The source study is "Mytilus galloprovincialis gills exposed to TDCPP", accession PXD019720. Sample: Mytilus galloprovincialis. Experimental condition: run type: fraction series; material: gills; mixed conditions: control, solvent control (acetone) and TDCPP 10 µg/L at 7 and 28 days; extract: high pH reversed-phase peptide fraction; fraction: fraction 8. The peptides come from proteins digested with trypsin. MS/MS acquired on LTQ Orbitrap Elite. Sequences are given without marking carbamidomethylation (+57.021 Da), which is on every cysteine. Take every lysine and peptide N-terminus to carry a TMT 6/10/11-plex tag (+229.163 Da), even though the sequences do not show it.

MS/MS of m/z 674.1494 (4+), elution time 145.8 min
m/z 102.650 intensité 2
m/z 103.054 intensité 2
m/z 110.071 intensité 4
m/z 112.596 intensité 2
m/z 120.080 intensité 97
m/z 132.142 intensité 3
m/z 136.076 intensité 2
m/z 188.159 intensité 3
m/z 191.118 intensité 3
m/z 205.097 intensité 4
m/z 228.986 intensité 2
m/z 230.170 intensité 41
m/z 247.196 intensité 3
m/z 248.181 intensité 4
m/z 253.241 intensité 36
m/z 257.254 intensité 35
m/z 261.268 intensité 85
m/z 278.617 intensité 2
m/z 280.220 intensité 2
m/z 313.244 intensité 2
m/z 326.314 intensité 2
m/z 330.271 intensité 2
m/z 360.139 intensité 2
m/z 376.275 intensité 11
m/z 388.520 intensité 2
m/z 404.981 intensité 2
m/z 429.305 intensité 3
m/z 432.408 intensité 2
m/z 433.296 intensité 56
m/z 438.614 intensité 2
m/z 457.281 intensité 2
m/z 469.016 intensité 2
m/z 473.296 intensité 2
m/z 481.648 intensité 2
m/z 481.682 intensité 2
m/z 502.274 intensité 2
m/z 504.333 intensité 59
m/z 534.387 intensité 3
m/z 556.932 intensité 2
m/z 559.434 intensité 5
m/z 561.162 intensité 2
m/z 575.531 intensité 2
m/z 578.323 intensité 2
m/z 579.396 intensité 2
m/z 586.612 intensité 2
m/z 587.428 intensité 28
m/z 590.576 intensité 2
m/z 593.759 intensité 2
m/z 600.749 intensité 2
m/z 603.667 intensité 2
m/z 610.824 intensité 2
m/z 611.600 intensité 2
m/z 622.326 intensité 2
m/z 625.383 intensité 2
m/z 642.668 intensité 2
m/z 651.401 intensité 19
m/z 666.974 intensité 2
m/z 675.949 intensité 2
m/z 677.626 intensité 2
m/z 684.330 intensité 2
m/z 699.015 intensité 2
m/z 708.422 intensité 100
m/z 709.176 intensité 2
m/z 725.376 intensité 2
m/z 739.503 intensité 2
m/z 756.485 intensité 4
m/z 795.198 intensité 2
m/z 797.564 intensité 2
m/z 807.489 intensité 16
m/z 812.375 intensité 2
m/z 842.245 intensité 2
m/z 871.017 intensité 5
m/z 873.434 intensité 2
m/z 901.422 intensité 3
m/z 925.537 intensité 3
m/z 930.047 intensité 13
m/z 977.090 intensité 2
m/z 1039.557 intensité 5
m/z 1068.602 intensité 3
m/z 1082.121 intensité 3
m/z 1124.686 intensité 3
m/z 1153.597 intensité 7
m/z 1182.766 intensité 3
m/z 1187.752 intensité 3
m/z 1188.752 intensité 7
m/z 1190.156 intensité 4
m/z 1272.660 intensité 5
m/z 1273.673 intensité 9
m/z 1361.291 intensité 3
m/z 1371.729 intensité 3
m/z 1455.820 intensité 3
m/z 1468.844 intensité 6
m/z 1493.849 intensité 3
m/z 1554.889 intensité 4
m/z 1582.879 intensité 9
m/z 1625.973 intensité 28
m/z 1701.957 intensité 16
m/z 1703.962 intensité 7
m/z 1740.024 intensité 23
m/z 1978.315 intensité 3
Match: KPLFVRPVDDNFVGFAGK
Reliability: almost certain, 99%
Modifications: only the fixed ones; Calculated mass: 2692.5673 Da; Share of listed intensity explained: 55%; Bonds covered: 10 of 17; Neutral mass: 2692.568 Da
Peak assignments: imm. F at 120.080 | int GF at 205.097 | cleaved tag at 230.170 | y1 at 376.275 | y2 at 433.296 | int PLFV at 457.281 | y3 at 504.333 | a1 at 559.434 | b1 at 587.428 | y4 at 651.401 | y5 at 708.422 | b3 at 797.564 | y6 at 807.489 | y8 at 1068.602 | b6-NH3 at 1182.766 | b10 at 1625.973 | b11 at 1740.024